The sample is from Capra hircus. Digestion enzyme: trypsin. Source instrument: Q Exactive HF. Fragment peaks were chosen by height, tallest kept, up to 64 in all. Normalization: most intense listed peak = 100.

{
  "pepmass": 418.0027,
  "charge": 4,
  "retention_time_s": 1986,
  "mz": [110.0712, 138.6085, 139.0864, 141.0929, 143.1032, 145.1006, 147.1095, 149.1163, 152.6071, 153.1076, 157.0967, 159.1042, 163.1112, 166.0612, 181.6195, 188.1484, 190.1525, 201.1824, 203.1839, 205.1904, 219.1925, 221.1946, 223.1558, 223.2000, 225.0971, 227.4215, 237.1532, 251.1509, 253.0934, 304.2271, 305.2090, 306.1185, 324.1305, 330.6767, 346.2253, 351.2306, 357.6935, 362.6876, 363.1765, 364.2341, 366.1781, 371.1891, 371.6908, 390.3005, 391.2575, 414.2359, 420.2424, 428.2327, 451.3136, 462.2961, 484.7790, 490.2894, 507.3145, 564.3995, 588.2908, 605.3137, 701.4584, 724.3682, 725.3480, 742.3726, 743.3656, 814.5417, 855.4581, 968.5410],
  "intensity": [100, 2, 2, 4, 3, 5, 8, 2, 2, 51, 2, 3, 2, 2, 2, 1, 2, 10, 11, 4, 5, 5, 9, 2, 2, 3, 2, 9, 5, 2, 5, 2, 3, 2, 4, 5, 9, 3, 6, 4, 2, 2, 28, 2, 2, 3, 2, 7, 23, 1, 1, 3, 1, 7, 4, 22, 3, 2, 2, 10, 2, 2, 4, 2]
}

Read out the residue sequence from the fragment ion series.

The precursor ion at m/z 418.0027 carries charge 4+, so its neutral mass is 1667.982 Da.

y ladder (C-terminus first), start = water + proton (19.018):
y1 451.3136: +432.2958 = K(+304.21)
y2 564.3995: +113.0859 = L/I
y3 701.4584: +137.0589 = H
y4 814.5417: +113.0833 = L/I
Gap from the last y ion to MH+: 854.45 = a gap, not read here

The b series is read from the N-terminus and starts from a proton (1.007):
b2 490.2894: +489.2821 = perhaps A + N, or G + Q, after taking off the terminal +304.21 (order unknown)
b3 605.3137: +115.0243 = D
b4 742.3726: +137.0589 = H
b5 855.4581: +113.0855 = L/I
b6 968.5410: +113.0829 = L/I
From the last b ion to the whole peptide (MH+, less water): 682.44 = a gap, not read here

Together the steps give <489.2821>DHLLHLK[iTRAQ8plex], with each open stretch written as its mass. L = Leu or Ile.

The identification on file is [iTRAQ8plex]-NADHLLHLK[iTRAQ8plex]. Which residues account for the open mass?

Gap 489.2821 -> [iTRAQ8plex]-NA (489.285)
Whole peptide: calculated 1667.993 Da, measured 1667.982.

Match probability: 99%
Marked peaks: 110.0712 = imm H | 223.1558 = int HL-CO | 225.0971 = int DH-CO | 251.1509 = int HL | 253.0934 = int DH | 305.2090 = intact tag | 324.1305 = int ADH | 351.2306 = y3^2+ | 362.6876 = b4-H2O^2+ | 363.1765 = b4-NH3^2+ | 364.2341 = int HLL | 366.1781 = int DHL | 371.6908 = b4^2+ | 391.2575 = a1 | 428.2327 = b5^2+ | 451.3136 = y1 | 462.2961 = a2 | 484.7790 = b6^2+ | 490.2894 = b2 | 564.3995 = y2 | 588.2908 = b3-NH3 | 605.3137 = b3 | 701.4584 = y3 | 724.3682 = b4-H2O | 725.3480 = b4-NH3 | 742.3726 = b4 | 814.5417 = y4 | 855.4581 = b5 | 968.5410 = b6